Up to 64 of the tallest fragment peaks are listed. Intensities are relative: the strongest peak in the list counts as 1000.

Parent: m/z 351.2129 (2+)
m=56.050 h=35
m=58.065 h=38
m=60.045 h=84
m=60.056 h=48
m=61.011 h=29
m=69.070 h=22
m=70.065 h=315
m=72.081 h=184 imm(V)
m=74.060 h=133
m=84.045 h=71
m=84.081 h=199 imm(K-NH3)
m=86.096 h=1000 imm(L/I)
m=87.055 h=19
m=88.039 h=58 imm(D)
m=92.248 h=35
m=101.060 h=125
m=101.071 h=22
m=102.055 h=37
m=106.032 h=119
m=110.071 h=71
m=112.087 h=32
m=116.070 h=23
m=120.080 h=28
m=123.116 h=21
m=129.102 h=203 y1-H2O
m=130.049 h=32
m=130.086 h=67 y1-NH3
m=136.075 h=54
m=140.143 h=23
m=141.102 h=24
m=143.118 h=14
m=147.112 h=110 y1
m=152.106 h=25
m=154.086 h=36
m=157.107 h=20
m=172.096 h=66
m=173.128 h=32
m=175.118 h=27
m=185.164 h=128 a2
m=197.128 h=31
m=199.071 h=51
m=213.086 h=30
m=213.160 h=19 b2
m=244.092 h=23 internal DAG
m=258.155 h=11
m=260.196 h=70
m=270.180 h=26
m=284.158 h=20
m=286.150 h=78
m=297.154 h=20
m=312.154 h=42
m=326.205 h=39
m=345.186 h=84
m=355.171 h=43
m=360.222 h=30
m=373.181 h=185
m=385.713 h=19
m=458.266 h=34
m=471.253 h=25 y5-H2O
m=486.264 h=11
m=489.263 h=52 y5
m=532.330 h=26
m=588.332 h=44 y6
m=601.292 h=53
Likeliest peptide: LVDAGVK
Chance of being right: 30%
Other possibilities: LVEGGVK - 30%
The evidence is split between these peptides.
Neutral mass: 700.411 Da

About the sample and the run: The proteins underwent trypsin digestion. Ions fragmented via HCD.